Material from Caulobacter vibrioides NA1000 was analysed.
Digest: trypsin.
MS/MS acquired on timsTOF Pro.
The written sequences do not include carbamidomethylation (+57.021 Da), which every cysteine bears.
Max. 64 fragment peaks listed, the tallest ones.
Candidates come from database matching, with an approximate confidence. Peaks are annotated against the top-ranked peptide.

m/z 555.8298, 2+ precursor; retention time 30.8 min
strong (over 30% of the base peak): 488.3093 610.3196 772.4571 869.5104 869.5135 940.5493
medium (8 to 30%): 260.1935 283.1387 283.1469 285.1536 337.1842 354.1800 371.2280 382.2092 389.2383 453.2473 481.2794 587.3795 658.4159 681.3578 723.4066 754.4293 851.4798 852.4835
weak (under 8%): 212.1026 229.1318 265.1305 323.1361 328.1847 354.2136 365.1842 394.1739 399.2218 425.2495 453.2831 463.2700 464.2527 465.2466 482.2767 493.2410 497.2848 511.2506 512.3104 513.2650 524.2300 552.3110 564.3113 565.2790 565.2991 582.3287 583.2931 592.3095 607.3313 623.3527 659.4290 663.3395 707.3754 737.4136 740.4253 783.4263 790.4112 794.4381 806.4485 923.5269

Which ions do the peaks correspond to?
389.2383 -> y3, 488.3093 -> y4, 587.3795 -> y5, 658.4159 -> y6, 772.4571 -> y7, 869.5104 -> y8, 940.5493 -> y9, 453.2473 -> b5, 623.3527 -> b7, 371.2280 -> y3-H2O, 852.4835 -> y8-NH3, 923.5269 -> y9-NH3, 425.2495 -> a5, 212.1026 -> int. PN, 283.1387 -> int. APN, 328.1847 -> int. VVE, 354.1800 -> int. APNA, 382.2092 -> int. VAPN, 399.2218 -> int. AVVE, 481.2794 -> int. PNAVV, 610.3196 -> int. PNAVVE

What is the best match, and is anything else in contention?
AVAPNAVVEIK
Confidence: 99%